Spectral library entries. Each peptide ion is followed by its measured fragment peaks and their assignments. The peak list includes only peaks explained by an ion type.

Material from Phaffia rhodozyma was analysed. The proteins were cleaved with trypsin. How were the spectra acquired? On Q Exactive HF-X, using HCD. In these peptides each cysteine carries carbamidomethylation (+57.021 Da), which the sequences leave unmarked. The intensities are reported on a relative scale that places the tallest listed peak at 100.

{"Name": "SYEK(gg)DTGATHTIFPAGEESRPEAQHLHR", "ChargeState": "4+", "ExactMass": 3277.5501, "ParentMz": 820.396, "mz_values": [223.108, 857.425, 930.959, 987.502, 251.103, 967.143, 886.432, 1038.025, 175.119, 1010.159, 848.088, 816.394, 571.951, 615.825, 110.072, 816.143, 773.380, 808.897, 653.285, 136.076, 622.280, 380.144, 620.977, 644.280, 815.897, 372.187, 814.403], "intensity_values": [100, 100, 61, 36, 35, 33, 32, 31, 30, 26, 19, 18, 17, 16, 15, 13, 11, 11, 10, 9, 9, 8, 7, 7, 7, 7, 7], "ann": ["a(2)", "y(15)++", "y(16)++", "y(8)", "b(2)", "y(25)+++", "y(24)+++", "y(18)++", "y(1)", "y(26)+++", "y(23)+++", "p-NH3++++ isotope", "y(15)+++", "y(10)++", "immonium H", "p-NH3++++", "y(13)++", "y(14)++", "b(11)++", "immonium Y", "b(4)", "b(3)", "y(16)+++", "b(11)-H2O++", "p-H2O++++", "internal EK(gg)", "y(22)+++"]}
Chance of being right: 0.99